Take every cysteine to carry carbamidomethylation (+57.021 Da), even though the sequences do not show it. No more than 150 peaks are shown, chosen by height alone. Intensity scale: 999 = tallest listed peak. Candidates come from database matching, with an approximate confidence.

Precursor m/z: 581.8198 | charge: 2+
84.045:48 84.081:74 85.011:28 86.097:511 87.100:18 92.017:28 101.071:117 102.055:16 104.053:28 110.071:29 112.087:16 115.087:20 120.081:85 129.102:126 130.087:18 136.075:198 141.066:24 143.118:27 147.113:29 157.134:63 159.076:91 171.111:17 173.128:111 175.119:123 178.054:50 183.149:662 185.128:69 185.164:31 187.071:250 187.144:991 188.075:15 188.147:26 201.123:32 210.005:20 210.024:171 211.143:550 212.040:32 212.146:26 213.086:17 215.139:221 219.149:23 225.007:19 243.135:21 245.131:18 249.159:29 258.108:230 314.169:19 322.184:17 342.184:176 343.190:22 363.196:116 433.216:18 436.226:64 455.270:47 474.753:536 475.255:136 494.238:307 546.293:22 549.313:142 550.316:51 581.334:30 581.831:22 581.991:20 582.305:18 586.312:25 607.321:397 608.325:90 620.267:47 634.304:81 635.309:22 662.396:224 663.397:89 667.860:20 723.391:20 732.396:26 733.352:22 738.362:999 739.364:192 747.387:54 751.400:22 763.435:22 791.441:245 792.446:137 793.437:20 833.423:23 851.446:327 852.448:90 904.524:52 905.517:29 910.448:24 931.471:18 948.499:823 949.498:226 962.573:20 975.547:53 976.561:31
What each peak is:
| m/z | ion |
|---|---|
| 175.119 | y1 |
| 363.196 | y3 |
| 494.238 | y4 |
| 607.321 | y5 |
| 738.362 | y6 |
| 851.446 | y7 |
| 948.499 | y8 |
| 474.753 | y8 2+ |
| 215.139 | b2 |
| 931.471 | y8-NH3 |
| 187.144 | a2 |
| 183.149 | int LP-CO |
| 211.143 | int LP |
| 245.131 | int LM |
| 342.184 | int PLM |
| 455.270 | int LPLM |
| 586.312 | int PLMLM |
| 86.097 | immonium L/I |
| 104.053 | immonium M |
| 112.087 | immonium R-NH3 |
| 87.100 | immonium L/I M+1 |
| 188.147 | a2 M+1 |
| 212.146 | int LP M+1 |
| 343.190 | int PLM M+1 |
| 475.255 | y8 2+ M+1 |
| 608.325 | y5 M+1 |
| 739.364 | y6 M+1 |
| 852.448 | y7 M+1 |
| 949.498 | y8 M+1 |
Call: TLPLMLMSTR, near certain
Mods: none; Formula: C50H91N13O14S2; Monoisotopic mass: 1161.6250 Da; Share of listed intensity explained: 67%; Cleavages seen: 7 of 9; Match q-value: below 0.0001; Source protein: 5-oxoprolinase subunit A 2 (pxpA2, Q9I203); Residues: 139-148; Organism: Pseudomonas aeruginosa
Another precursor seems to contribute: GEALELINFR, charge 2, m/z 581.32; its peaks: b2 187.071, b3 258.108, y2 322.184, y3 436.226, y4 549.313, y5 662.396, y6 791.441, y7 904.524

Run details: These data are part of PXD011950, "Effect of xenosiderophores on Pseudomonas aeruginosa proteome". Sample from Pseudomonas aeruginosa PAO1. Conditions of this sample: strain: PAO1; material: cell lysate; medium: iron-starvation medium. The sample was digested using trypsin. Analysis was carried out on Q Exactive.